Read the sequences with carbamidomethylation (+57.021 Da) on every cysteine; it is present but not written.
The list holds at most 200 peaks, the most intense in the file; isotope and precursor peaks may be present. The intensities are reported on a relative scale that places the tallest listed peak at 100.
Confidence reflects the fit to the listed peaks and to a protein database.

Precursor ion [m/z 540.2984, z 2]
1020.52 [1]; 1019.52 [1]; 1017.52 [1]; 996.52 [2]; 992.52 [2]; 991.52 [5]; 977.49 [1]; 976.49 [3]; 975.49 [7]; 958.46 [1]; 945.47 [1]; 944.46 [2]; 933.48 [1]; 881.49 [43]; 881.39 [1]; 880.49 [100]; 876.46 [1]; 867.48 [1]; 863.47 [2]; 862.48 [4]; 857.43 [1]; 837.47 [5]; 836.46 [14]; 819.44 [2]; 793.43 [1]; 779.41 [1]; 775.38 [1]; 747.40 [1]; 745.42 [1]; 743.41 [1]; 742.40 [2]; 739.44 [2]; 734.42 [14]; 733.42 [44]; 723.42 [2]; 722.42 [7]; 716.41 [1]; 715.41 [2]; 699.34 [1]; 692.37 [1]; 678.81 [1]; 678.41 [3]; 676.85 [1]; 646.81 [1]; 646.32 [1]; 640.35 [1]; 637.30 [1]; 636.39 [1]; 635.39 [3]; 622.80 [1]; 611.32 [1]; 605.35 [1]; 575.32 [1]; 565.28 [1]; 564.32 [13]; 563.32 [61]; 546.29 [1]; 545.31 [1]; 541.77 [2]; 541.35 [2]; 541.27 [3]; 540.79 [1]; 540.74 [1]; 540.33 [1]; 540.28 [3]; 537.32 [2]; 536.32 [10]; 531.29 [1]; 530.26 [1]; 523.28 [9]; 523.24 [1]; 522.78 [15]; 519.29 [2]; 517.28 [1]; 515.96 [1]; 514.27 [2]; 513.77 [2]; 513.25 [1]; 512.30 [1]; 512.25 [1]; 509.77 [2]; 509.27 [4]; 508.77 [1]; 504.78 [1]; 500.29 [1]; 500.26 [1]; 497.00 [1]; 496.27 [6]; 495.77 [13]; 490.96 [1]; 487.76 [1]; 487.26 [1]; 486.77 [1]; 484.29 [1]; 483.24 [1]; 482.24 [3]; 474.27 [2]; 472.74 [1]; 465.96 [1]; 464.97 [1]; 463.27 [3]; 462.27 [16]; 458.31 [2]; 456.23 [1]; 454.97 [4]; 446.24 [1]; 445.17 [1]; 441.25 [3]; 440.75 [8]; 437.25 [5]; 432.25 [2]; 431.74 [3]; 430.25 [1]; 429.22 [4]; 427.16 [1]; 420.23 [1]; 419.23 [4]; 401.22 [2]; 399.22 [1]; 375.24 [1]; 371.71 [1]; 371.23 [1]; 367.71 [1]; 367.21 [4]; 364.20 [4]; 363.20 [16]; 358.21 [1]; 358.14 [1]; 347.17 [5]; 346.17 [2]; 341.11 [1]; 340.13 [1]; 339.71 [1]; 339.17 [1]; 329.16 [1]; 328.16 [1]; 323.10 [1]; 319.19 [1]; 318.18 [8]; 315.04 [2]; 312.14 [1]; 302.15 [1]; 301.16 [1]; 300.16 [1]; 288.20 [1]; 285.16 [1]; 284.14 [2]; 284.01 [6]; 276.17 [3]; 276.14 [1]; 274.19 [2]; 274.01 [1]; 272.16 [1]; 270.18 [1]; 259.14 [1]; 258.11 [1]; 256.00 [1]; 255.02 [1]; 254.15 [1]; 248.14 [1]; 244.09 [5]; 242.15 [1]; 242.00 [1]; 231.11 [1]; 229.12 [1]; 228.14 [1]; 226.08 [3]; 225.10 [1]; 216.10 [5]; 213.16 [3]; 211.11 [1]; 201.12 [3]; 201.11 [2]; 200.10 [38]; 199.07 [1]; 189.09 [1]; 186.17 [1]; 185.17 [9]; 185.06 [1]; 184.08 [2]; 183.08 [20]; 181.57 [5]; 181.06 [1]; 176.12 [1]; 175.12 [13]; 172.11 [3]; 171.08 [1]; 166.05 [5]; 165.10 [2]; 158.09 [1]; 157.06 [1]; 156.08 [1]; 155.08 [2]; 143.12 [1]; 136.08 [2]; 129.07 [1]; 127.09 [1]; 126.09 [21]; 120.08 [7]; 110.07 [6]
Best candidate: AQFK(+42.01)TVSTR
Confidence: 0.99
Calculated mass: 1078.5771 Da; Mass error: +4.8 ppm; Explained intensity: 66%; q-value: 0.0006; Protein's organism: Saccharomyces cerevisiae; Observed mass: 1078.582 Da; Stretches of unproven order: none
Identified fragments: y1 175.12, y2 276.17, y3 363.20, y4 462.27, y5 563.32, y6 733.42, y6^2 367.21, y7 880.49, y7^2 440.75, y8^2 504.78, b2 200.10, b3 347.17, b4 517.28, b4^2 259.14, y1-NH3 158.09, y3-NH3 346.17, y5-H2O 545.31, y5-NH3 546.29, y6-H2O 715.41, y6-H2O^2 358.21, y7-H2O 862.48, y7-H2O^2 431.74, y8-NH3 991.52, y8-H2O^2 495.77, b2-NH3 183.08, b3-H2O 329.16, b4-NH3 500.26, b5-NH3^2 301.16, a2 172.11, parent-H2O^2 531.29, internal-ST-H2O 171.08, internal-ST 189.09, internal-TV 201.12, internal-QF-CO 248.14, internal-K(+42.01)T-H2O 254.15, internal-K(+42.01)T 272.16, internal-QF 276.14, internal-FK(+42.01) 318.18, internal-K(+42.01)TV 371.23, internal-FK(+42.01)T-H2O 401.22, internal-FK(+42.01)T 419.23, internal-QFK(+42.01) 446.24, immonium F 120.08, immonium K(ac)-NH3 126.09, immonium K(ac) 143.12, immonium K(ac)-NH3 13C 127.09, y1 13C 176.12, b2-NH3 13C 184.08, b2 13C 201.11, internal-FK(+42.01) 13C 319.19, y3 13C 364.20, y6^2 13C 367.71, internal-FK(+42.01)T 13C 420.23, y7-H2O^2 13C 432.25, y7^2 13C 441.25, y4 13C 463.27, y8-H2O^2 13C 496.27, y5 13C 564.32, y6 13C 734.42, y7-H2O 13C 863.47, y7 13C 881.49, y8-NH3 13C 992.52
Another precursor seems to contribute: NENSVVYVR (2+, m/z 540.28): b2 244.09, y2 274.19, b3 358.14, y3 437.25, b4 445.17, y4 536.32, y5 635.39, y6 722.42, y7 836.46

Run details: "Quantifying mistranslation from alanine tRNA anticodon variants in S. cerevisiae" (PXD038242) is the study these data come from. The sample is from Saccharomyces cerevisiae. Sample conditions: material: cells; medium: medium lacking leucine and uracil. enzyme=trypsin. Recorded with HCD fragmentation (instrument: Orbitrap Eclipse).